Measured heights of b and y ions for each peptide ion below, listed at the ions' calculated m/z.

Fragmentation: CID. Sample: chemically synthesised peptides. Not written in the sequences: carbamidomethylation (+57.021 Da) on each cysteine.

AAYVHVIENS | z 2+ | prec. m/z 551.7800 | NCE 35
- m/z: 220.093 | I: 100 | label: y(2)
- m/z: 306.145 | I: 30 | label: b(3)
- m/z: 349.135 | I: 150 | label: y(3)
- m/z: 349.677 | I: 30 | label: y(6)^2
- m/z: 377.716 | I: 20 | label: b(7)^2
- m/z: 405.213 | I: 40 | label: b(4)
- m/z: 442.237 | I: 170 | label: b(8)^2
- m/z: 462.219 | I: 60 | label: y(4)
- m/z: 480.743 | I: 80 | label: y(8)^2
- m/z: 499.259 | I: 999 | label: b(9)^2
- m/z: 516.261 | I: 60 | label: y(9)^2
- m/z: 542.272 | I: 300 | label: b(5)
- m/z: 561.288 | I: 20 | label: y(5)
- m/z: 641.341 | I: 90 | label: b(6)
- m/z: 698.347 | I: 60 | label: y(6)
- m/z: 754.425 | I: 649 | label: b(7)
- m/z: 797.415 | I: 40 | label: y(7)
- m/z: 883.467 | I: 490 | label: b(8)
- m/z: 960.479 | I: 70 | label: y(8)
- m/z: 997.510 | I: 70 | label: b(9)

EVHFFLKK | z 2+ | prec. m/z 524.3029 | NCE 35
- m/z: 229.118 | I: 20 | label: b(2)
- m/z: 257.126 | I: 40 | label: b(4)^2
- m/z: 275.208 | I: 70 | label: y(2)
- m/z: 330.661 | I: 10 | label: b(5)^2
- m/z: 366.177 | I: 170 | label: b(3)
- m/z: 388.292 | I: 70 | label: y(3)
- m/z: 410.247 | I: 999 | label: y(6)^2
- m/z: 451.250 | I: 80 | label: b(7)^2
- m/z: 459.782 | I: 370 | label: y(7)^2
- m/z: 513.246 | I: 70 | label: b(4)
- m/z: 535.360 | I: 220 | label: y(4)
- m/z: 660.314 | I: 80 | label: b(5)
- m/z: 682.429 | I: 500 | label: y(5)
- m/z: 773.398 | I: 230 | label: b(6)
- m/z: 819.488 | I: 240 | label: y(6)
- m/z: 901.493 | I: 310 | label: b(7)

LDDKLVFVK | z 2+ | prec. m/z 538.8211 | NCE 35
- m/z: 229.118 | I: 70 | label: b(2)
- m/z: 246.181 | I: 40 | label: y(2)
- m/z: 344.145 | I: 50 | label: b(3)
- m/z: 367.252 | I: 90 | label: y(6)^2
- m/z: 393.250 | I: 150 | label: y(3)
- m/z: 416.234 | I: 170 | label: b(7)^2
- m/z: 424.766 | I: 999 | label: y(7)^2
- m/z: 465.768 | I: 20 | label: b(8)^2
- m/z: 472.240 | I: 40 | label: b(4)
- m/z: 482.279 | I: 220 | label: y(8)^2
- m/z: 492.318 | I: 150 | label: y(4)
- m/z: 585.324 | I: 60 | label: b(5)
- m/z: 605.402 | I: 240 | label: y(5)
- m/z: 684.393 | I: 130 | label: b(6)
- m/z: 733.497 | I: 90 | label: y(6)
- m/z: 831.461 | I: 120 | label: b(7)
- m/z: 848.524 | I: 180 | label: y(7)
- m/z: 930.529 | I: 170 | label: b(8)
- m/z: 963.551 | I: 40 | label: y(8)

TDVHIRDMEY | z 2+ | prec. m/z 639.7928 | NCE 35
- m/z: 217.082 | I: 20 | label: b(2)
- m/z: 311.124 | I: 30 | label: y(2)
- m/z: 419.214 | I: 100 | label: b(7)^2
- m/z: 442.164 | I: 40 | label: y(3)
- m/z: 453.209 | I: 110 | label: b(4)
- m/z: 482.221 | I: 290 | label: y(7)^2
- m/z: 484.735 | I: 70 | label: b(8)^2
- m/z: 531.755 | I: 729 | label: y(8)^2
- m/z: 549.256 | I: 999 | label: b(9)^2
- m/z: 557.191 | I: 10 | label: y(4)
- m/z: 566.293 | I: 130 | label: b(5)
- m/z: 589.269 | I: 30 | label: y(9)^2
- m/z: 713.292 | I: 240 | label: y(5)
- m/z: 722.394 | I: 40 | label: b(6)
- m/z: 826.376 | I: 260 | label: y(6)
- m/z: 837.421 | I: 90 | label: b(7)
- m/z: 963.435 | I: 130 | label: y(7)
- m/z: 968.462 | I: 100 | label: b(8)
- m/z: 1062.504 | I: 20 | label: y(8)
- m/z: 1097.504 | I: 70 | label: b(9)

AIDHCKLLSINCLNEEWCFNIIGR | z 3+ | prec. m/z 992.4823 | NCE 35
- m/z: 345.224 | I: 190 | label: y(3)
- m/z: 437.214 | I: 30 | label: b(4)
- m/z: 440.229 | I: 20 | label: y(7)^2
- m/z: 458.309 | I: 140 | label: y(4)
- m/z: 476.258 | I: 50 | label: b(8)^2
- m/z: 519.774 | I: 30 | label: b(9)^2
- m/z: 533.269 | I: 30 | label: y(8)^2
- m/z: 572.352 | I: 270 | label: y(5)
- m/z: 576.316 | I: 60 | label: b(10)^2
- m/z: 597.245 | I: 70 | label: b(5)
- m/z: 633.337 | I: 70 | label: b(11)^2
- m/z: 662.311 | I: 20 | label: y(10)^2
- m/z: 713.352 | I: 140 | label: b(12)^2
- m/z: 719.420 | I: 460 | label: y(6)
- m/z: 725.340 | I: 130 | label: b(6)
- m/z: 769.895 | I: 180 | label: b(13)^2
- m/z: 775.875 | I: 30 | label: y(12)^2
- m/z: 826.916 | I: 210 | label: b(14)^2
- m/z: 838.424 | I: 160 | label: b(7)
- m/z: 855.890 | I: 110 | label: y(13)^2
- m/z: 879.451 | I: 899 | label: y(7)
- m/z: 891.437 | I: 430 | label: b(15)^2
- m/z: 912.911 | I: 130 | label: y(14)^2
- m/z: 951.508 | I: 589 | label: b(8)
- m/z: 955.959 | I: 849 | label: b(16)^2
- m/z: 969.453 | I: 100 | label: y(15)^2
- m/z: 1012.969 | I: 110 | label: y(16)^2
- m/z: 1038.540 | I: 110 | label: b(9)
- m/z: 1048.998 | I: 170 | label: b(17)^2
- m/z: 1065.530 | I: 999 | label: y(8)
- m/z: 1069.511 | I: 90 | label: y(17)^2
- m/z: 1126.054 | I: 50 | label: y(18)^2
- m/z: 1129.014 | I: 150 | label: b(18)^2
- m/z: 1151.624 | I: 320 | label: b(10)
- m/z: 1190.101 | I: 80 | label: y(19)^2
- m/z: 1194.572 | I: 529 | label: y(9)
- m/z: 1202.548 | I: 260 | label: b(19)^2
- m/z: 1259.569 | I: 270 | label: b(20)^2
- m/z: 1265.667 | I: 130 | label: b(11)
- m/z: 1270.116 | I: 20 | label: y(20)^2
- m/z: 1316.111 | I: 579 | label: b(21)^2
- m/z: 1323.615 | I: 310 | label: y(10)
- m/z: 1338.646 | I: 60 | label: y(21)^2
- m/z: 1372.653 | I: 719 | label: b(22)^2
- m/z: 1396.159 | I: 50 | label: y(22)^2
- m/z: 1401.164 | I: 130 | label: b(23)^2
- m/z: 1425.698 | I: 50 | label: b(12)
- m/z: 1437.658 | I: 420 | label: y(11)
- m/z: 1452.701 | I: 10 | label: y(23)^2
- m/z: 1538.782 | I: 60 | label: b(13)
- m/z: 1550.742 | I: 110 | label: y(12)
- m/z: 1652.825 | I: 20 | label: b(14)
- m/z: 1710.773 | I: 50 | label: y(13)
- m/z: 1781.867 | I: 20 | label: b(15)
- m/z: 1824.816 | I: 50 | label: y(14)

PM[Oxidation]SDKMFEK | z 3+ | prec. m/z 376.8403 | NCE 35
- m/z: 147.113 | I: 266 | label: y(1)
- m/z: 245.095 | I: 200 | label: b(2)
- m/z: 276.155 | I: 67 | label: y(2)
- m/z: 277.636 | I: 466 | label: y(4)^2
- m/z: 288.128 | I: 67 | label: b(5)^2
- m/z: 332.127 | I: 67 | label: b(3)
- m/z: 341.683 | I: 500 | label: y(5)^2
- m/z: 353.649 | I: 200 | label: b(6)^2
- m/z: 423.224 | I: 999 | label: y(3)
- m/z: 427.183 | I: 133 | label: b(7)^2
- m/z: 442.713 | I: 366 | label: y(7)^2
- m/z: 447.154 | I: 466 | label: b(4)
- m/z: 491.704 | I: 500 | label: b(8)^2
- m/z: 516.230 | I: 366 | label: y(8)^2
- m/z: 554.264 | I: 566 | label: y(4)
- m/z: 575.249 | I: 400 | label: b(5)

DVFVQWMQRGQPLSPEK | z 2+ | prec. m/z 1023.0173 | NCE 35
- m/z: 362.171 | I: 50 | label: b(3)
- m/z: 373.208 | I: 230 | label: y(3)
- m/z: 460.240 | I: 180 | label: y(4)
- m/z: 461.239 | I: 70 | label: b(4)
- m/z: 573.324 | I: 20 | label: y(5)
- m/z: 589.298 | I: 20 | label: b(5)
- m/z: 595.792 | I: 10 | label: b(9)^2
- m/z: 670.377 | I: 599 | label: y(6)
- m/z: 688.332 | I: 20 | label: b(11)^2
- m/z: 728.872 | I: 50 | label: y(12)^2
- m/z: 736.859 | I: 10 | label: b(12)^2
- m/z: 775.377 | I: 50 | label: b(6)
- m/z: 793.401 | I: 60 | label: b(13)^2
- m/z: 798.436 | I: 10 | label: y(7)
- m/z: 836.917 | I: 30 | label: b(14)^2
- m/z: 842.435 | I: 90 | label: y(14)^2
- m/z: 855.457 | I: 110 | label: y(8)
- m/z: 906.418 | I: 40 | label: b(7)
- m/z: 915.970 | I: 90 | label: y(15)^2
- m/z: 949.965 | I: 10 | label: b(16)^2
- m/z: 965.504 | I: 440 | label: y(16)^2
- m/z: 1011.558 | I: 20 | label: y(9)
- m/z: 1139.617 | I: 70 | label: y(10)
- m/z: 1190.578 | I: 130 | label: b(9)
- m/z: 1247.599 | I: 60 | label: b(10)
- m/z: 1270.657 | I: 120 | label: y(11)
- m/z: 1375.658 | I: 999 | label: b(11)
- m/z: 1456.737 | I: 130 | label: y(12)
- m/z: 1472.710 | I: 20 | label: b(12)
- m/z: 1584.795 | I: 60 | label: y(13)
- m/z: 1585.794 | I: 310 | label: b(13)
- m/z: 1672.826 | I: 380 | label: b(14)
- m/z: 1898.922 | I: 30 | label: b(16)

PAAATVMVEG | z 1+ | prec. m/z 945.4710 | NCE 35
- m/z: 311.171 | I: 40 | label: b(4)
- m/z: 412.219 | I: 50 | label: b(5)
- m/z: 511.287 | I: 180 | label: b(6)
- m/z: 635.307 | I: 20 | label: y(6)
- m/z: 642.328 | I: 370 | label: b(7)
- m/z: 706.344 | I: 10 | label: y(7)
- m/z: 741.396 | I: 430 | label: b(8)
- m/z: 777.381 | I: 10 | label: y(8)
- m/z: 870.439 | I: 999 | label: b(9)